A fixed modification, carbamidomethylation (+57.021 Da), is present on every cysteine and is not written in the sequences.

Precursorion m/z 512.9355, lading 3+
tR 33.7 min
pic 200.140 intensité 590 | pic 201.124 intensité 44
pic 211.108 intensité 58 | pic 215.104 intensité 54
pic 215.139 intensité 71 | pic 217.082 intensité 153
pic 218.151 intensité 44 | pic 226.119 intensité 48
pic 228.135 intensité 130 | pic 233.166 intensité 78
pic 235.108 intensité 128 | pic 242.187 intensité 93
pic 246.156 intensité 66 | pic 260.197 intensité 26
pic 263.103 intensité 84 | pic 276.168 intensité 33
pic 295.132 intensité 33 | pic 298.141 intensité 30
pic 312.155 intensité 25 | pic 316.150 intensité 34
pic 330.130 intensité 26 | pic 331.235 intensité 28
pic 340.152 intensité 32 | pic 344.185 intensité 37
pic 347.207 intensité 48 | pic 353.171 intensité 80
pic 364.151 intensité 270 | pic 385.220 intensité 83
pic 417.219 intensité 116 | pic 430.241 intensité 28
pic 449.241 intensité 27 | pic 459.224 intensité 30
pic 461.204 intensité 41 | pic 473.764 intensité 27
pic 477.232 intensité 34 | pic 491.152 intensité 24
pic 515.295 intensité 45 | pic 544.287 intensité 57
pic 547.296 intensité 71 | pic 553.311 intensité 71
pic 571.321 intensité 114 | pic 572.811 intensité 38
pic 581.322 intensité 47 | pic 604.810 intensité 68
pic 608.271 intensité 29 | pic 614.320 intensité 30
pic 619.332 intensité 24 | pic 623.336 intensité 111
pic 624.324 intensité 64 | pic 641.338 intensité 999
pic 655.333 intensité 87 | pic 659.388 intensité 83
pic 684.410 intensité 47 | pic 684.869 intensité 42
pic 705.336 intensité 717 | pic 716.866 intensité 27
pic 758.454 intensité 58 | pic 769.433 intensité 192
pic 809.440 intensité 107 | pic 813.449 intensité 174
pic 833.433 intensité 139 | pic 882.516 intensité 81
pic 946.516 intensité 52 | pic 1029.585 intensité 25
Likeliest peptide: NLTDFLKPNM(+15.99)ATR [confident, 99%]
Molecular formula: C66H109N19O21S
Monoisotopic mass: 1535.7766 Da
Precursor error: +5.2 ppm
Measured neutral mass: 1535.785 Da
Order not shown by the fragments: N1-L2, P8-M10, T12-R13
Annotation:
y2	276.168
y3	347.207
y6	705.336
y6++	353.171
y7	833.433
y7++	417.219
y8	946.516
y8++	473.764
y9++	547.296
y10++	604.810
y11++	655.333
b2	228.135
y4-CH4SO	430.241
y5-CH4SO	544.287
y6-CH4SO	641.338
y7-CH4SO	769.433
y7-CH4SO++	385.220
y8-CH4SO	882.516
y9-CH4SO	1029.585
y9-CH4SO++	515.295
y10-CH4SO++	572.811
y11-CH4SO++	623.336
b2-NH3	211.108
b3-NH3	312.155
a2	200.140
TDF internal	364.151
LTDF internal	477.232

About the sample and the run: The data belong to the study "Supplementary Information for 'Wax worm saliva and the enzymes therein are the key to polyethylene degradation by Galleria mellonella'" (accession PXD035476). Sample from Galleria mellonella. Experimental condition: material: saliva; time: larva; medium: beeswax. Proteins were proteolysed with trypsin. Instrument for these spectra: Q Exactive HF.